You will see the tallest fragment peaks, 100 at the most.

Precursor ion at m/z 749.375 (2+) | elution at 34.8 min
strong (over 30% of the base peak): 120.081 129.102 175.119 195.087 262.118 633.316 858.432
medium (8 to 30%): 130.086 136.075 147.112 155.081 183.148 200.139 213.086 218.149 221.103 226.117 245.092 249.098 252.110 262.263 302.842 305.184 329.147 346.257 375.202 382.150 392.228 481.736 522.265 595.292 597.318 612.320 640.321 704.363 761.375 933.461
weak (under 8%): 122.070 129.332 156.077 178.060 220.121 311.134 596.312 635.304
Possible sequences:
* FNLQHPGAPSGSSAK (very strong, 99%)
Modified residues: none
Calculated monoisotopic mass: 1496.7372 Da
Backbone bonds with an ion: 10 of 14
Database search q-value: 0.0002
Fragment matches: y_1-H2O 129.102; y_10 858.432; b_2 262.118; Imm-F 120.081; y_7 633.316; y_1 147.112; b_3 375.202; y_1-NH3 130.086; y_2 218.149; int(PGA) 226.117; y_9 761.375; y_2-H2O 200.139; y_8 704.363; a_5 612.320; int(PSGS) 329.147; b_2-NH3 245.092; b_5 640.321; int(PG) 155.081; y_3 305.184; b_9^2+ 481.736

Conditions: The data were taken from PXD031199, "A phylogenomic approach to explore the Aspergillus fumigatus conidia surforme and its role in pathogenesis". Sample conditions: material: conidial surface peptides (trypsin shaving); medium: potato dextrose agar. For digestion, trypsin was used. Instrument = Q Exactive HF.